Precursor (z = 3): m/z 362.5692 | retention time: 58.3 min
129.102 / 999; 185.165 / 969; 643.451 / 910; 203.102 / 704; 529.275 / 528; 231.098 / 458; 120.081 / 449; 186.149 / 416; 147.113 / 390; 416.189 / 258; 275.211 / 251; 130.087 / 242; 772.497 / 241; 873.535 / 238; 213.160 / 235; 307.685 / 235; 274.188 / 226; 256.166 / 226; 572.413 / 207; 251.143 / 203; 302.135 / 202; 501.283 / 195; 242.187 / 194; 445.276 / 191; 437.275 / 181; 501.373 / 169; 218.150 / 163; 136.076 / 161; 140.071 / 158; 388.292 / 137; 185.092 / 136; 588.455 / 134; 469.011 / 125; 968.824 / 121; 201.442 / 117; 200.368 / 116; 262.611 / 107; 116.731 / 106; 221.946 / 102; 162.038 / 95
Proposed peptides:
* VITEAAILKK (near certain)
PTMs: none
Chemical formula: C50H92N12O14
Calculated mass: 1084.6856 Da
Precursor error: +0.2 ppm
Share of listed intensity explained: 50%
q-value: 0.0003
From protein: Protein Niban 1 (Niban1, Q3UW53)
Position in protein: 555-564
Organism: Mus musculus
Observed mass: 1084.686 Da
Peak assignments:
129.102	y1-H2O
130.087	y1-NH3
147.113	y1
185.165	a2
213.160	b2
256.166	int. AAI
275.211	y2
302.135	int. TEA
388.292	y3
437.275	y8²⁺
501.373	y4
572.413	y5
643.451	y6
772.497	y7
873.535	y8

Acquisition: Sample: Mus musculus. Digest: trypsin. The instrument was Orbitrap Exploris 480, and the fragmentation method was HCD.